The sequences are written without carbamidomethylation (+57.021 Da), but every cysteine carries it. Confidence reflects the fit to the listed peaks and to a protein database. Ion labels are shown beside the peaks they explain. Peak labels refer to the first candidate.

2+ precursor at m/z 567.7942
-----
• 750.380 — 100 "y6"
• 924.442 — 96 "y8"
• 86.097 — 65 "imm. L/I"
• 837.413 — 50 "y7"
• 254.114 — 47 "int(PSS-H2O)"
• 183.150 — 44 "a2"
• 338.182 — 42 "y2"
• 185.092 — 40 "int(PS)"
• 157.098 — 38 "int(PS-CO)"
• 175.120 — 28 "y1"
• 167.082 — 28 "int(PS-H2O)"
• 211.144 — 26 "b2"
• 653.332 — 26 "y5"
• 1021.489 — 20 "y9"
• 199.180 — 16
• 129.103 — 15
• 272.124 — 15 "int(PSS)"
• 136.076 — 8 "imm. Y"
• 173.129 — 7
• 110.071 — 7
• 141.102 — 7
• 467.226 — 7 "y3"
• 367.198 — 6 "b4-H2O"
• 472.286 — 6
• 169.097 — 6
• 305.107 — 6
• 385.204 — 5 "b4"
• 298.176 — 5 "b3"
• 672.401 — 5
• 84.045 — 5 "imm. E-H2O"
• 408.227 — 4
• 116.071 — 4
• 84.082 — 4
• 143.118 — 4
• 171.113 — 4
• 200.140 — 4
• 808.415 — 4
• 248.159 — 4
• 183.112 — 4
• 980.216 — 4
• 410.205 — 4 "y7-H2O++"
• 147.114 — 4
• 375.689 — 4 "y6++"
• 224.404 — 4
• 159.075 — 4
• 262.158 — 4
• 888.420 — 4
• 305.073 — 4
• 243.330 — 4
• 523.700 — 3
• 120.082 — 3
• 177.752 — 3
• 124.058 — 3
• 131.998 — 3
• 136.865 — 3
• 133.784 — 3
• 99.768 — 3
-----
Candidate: LPSSPSVEYR
Probability: 99%
Could also be: none found
PTMs: none
Error: +1.9 ppm
Explained intensity: 81%
Bond coverage: 8 of 9
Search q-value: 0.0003
Source protein: Arginine biosynthesis bifunctional protein ArgJ, mitochondrial (SMACR_03990, A0A8S8ZZZ4)
Species: Sordaria macrospora
Stretches of unproven order: S6-V7

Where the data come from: The sample derives from Sordaria macrospora. Recorded for this sample: genotype: wild type; medium: SWG medium. The peptides result from digestion with trypsin. Measured on Q Exactive HF (HCD).